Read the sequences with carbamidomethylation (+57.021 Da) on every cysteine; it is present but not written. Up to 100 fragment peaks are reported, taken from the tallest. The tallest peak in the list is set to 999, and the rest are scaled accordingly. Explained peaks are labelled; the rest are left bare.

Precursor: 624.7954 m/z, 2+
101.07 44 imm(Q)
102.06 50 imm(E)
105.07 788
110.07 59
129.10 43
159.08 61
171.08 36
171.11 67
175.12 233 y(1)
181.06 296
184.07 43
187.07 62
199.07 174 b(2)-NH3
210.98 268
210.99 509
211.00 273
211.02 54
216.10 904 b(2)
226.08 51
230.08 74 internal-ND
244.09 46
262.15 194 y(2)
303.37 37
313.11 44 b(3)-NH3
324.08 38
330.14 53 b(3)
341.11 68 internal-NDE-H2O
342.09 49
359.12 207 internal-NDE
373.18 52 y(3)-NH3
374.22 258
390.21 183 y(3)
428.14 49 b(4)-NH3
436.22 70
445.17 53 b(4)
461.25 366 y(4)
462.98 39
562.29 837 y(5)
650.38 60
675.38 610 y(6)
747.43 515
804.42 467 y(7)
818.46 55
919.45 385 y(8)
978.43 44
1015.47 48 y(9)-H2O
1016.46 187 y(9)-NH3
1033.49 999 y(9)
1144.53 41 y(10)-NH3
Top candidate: SQNDELTAQSR (confidence 0.99)
Modified residues: none | Chemical formula: C48H81N17O22 | Matched intensity: 62% | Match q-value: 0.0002 | Protein: Uncharacterized protein (BOX15_Mlig010720g2, A0A267EM05) | Location: 204-214 | Organism: Macrostomum lignano | Measured neutral mass: 1247.576 Da

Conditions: Sample from Macrostomum lignano. Enzymatic digestion was performed using trypsin. MS instrument: Q Exactive | fragmentation: HCD.